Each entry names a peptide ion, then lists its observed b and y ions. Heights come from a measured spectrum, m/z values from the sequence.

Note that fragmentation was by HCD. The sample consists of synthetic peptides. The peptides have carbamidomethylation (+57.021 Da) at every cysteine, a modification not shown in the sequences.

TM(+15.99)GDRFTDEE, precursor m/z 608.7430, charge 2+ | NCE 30
148.060 ... 410 y1
249.090 ... 310 b2
277.103 ... 120 y2
306.112 ... 50 b3
392.130 ... 40 y3
470.695 ... 290 b8²⁺
535.216 ... 190 b9²⁺
577.240 ... 180 b5
724.308 ... 70 b6
825.356 ... 140 b7
940.383 ... 310 b8
968.396 ... 999 y8
1069.426 ... 210 b9
1115.431 ... 70 y9

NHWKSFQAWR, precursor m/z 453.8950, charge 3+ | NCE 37
175.119 ... 609 y1
216.621 ... 10 y3²⁺
252.109 ... 609 b2
361.198 ... 350 y2
432.235 ... 999 y3
438.188 ... 210 b3
461.748 ... 50 y7²⁺
554.788 ... 20 y8²⁺
560.294 ... 549 y4
566.283 ... 20 b4
653.315 ... 20 b5
707.362 ... 200 y5
794.394 ... 509 y6
922.489 ... 100 y7
1108.569 ... 20 y8

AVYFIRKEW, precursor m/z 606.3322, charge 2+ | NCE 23
171.113 ... 160 b2
205.097 ... 60 y1
334.140 ... 20 y2
334.176 ... 130 b3
439.748 ... 80 y6²⁺
462.235 ... 40 y3
481.245 ... 40 b4
504.287 ... 470 b8²⁺
521.279 ... 999 y7²⁺
570.814 ... 130 y8²⁺
594.329 ... 20 b5
618.336 ... 100 y4
731.420 ... 140 y5
750.430 ... 40 b6
878.488 ... 310 y6
1007.567 ... 60 b8
1041.552 ... 380 y7

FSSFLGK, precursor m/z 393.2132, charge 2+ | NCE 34
147.113 ... 470 y1
204.134 ... 999 y2
235.108 ... 360 b2
317.218 ... 619 y3
322.140 ... 270 b3
464.287 ... 170 y4
551.319 ... 340 y5
638.351 ... 599 y6

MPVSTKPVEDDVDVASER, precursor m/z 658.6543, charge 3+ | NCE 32
175.119 ... 130 y1
229.101 ... 150 b2
304.162 ... 30 y2
328.169 ... 350 b3
388.201 ... 20 y7²⁺
391.194 ... 200 y3
415.201 ... 50 b4
420.736 ... 20 b8²⁺
462.231 ... 529 y4
485.257 ... 20 b9²⁺
516.249 ... 20 b5
542.771 ... 40 b10²⁺
561.299 ... 569 y5
600.284 ... 150 b11²⁺
644.344 ... 100 b6
649.818 ... 30 b12²⁺
665.810 ... 190 y12²⁺
676.326 ... 999 y6
707.332 ... 110 b13²⁺
729.857 ... 160 y13²⁺
775.394 ... 270 y7
780.381 ... 70 y14²⁺
823.897 ... 549 y15²⁺
840.465 ... 30 b8
873.431 ... 430 y16²⁺
890.421 ... 210 y8
921.958 ... 430 y17²⁺
969.507 ... 30 b9
1005.448 ... 230 y9
1084.534 ... 20 b10
1134.491 ... 200 y10
1199.561 ... 70 b11
1233.559 ... 50 y11
1330.612 ... 879 y12
1413.657 ... 30 b13
1458.707 ... 20 y13

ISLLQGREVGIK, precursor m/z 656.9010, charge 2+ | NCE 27
147.113 ... 818 y1
201.123 ... 242 b2
260.197 ... 182 y2
314.207 ... 394 b3
317.218 ... 394 y3
416.287 ... 363 y4
427.292 ... 182 b4
443.759 ... 91 y8²⁺
498.795 ... 30 b9²⁺
500.301 ... 333 y9²⁺
527.306 ... 212 b10²⁺
545.329 ... 61 y5
555.350 ... 61 b5
556.843 ... 757 y10²⁺
583.848 ... 30 b11²⁺
600.359 ... 999 y11²⁺
758.452 ... 575 y7
768.473 ... 61 b7
886.510 ... 757 y8
897.515 ... 424 b8
996.584 ... 333 b9
999.595 ... 424 y9
1053.605 ... 636 b10
1112.679 ... 151 y10
1166.689 ... 908 b11
1199.711 ... 121 y11

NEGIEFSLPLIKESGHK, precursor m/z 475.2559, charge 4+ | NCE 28
147.113 ... 60 y1
244.093 ... 120 b2
301.114 ... 140 b3
336.866 ... 160 y9³⁺
399.727 ... 30 y7²⁺
414.198 ... 100 b4
428.225 ... 30 y4
456.269 ... 60 y8²⁺
504.795 ... 999 y9²⁺
543.241 ... 110 b5
557.268 ... 50 y5
561.338 ... 120 y10²⁺
604.854 ... 220 y11²⁺
678.388 ... 110 y12²⁺
685.363 ... 100 y6
690.309 ... 20 b6
742.909 ... 20 y13²⁺
777.341 ... 30 b7
798.447 ... 100 y7
799.451 ... 40 y14²⁺
911.531 ... 40 y8
1008.584 ... 60 y9

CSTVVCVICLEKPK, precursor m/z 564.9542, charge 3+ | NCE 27
147.113 ... 111 y1
244.166 ... 370 y2
248.070 ... 222 b2
307.697 ... 37 y5²⁺
349.118 ... 74 b3
372.261 ... 148 y3
387.713 ... 185 y6²⁺
444.255 ... 259 y7²⁺
448.186 ... 74 b4
493.789 ... 37 y8²⁺
501.303 ... 148 y4
547.254 ... 185 b5
573.804 ... 296 y9²⁺
614.387 ... 259 y5
623.338 ... 629 y10²⁺
672.873 ... 333 y11²⁺
707.285 ... 222 b6
723.396 ... 888 y12²⁺
766.912 ... 370 y13²⁺
774.418 ... 999 y6
806.354 ... 222 b7
887.502 ... 444 y7
919.438 ... 37 b8
986.570 ... 111 y8
1146.601 ... 74 y9

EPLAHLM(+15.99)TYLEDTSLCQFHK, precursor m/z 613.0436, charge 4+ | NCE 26
147.113 ... 150 y1
284.172 ... 40 y2
360.168 ... 40 y5²⁺
416.710 ... 50 y6²⁺
431.240 ... 40 y3
460.226 ... 150 y7²⁺
510.750 ... 180 y8²⁺
559.299 ... 50 y4
568.264 ... 380 y9²⁺
632.785 ... 749 y10²⁺
680.317 ... 240 y16³⁺
689.327 ... 999 y11²⁺
703.996 ... 420 y17³⁺
719.329 ... 300 y5
741.691 ... 170 y18³⁺
770.859 ... 170 y12²⁺
821.383 ... 130 y13²⁺
832.413 ... 70 y6
919.445 ... 160 y7
951.442 ... 60 y15²⁺
1020.493 ... 40 y8
1055.490 ... 50 y17²⁺
1135.520 ... 130 y9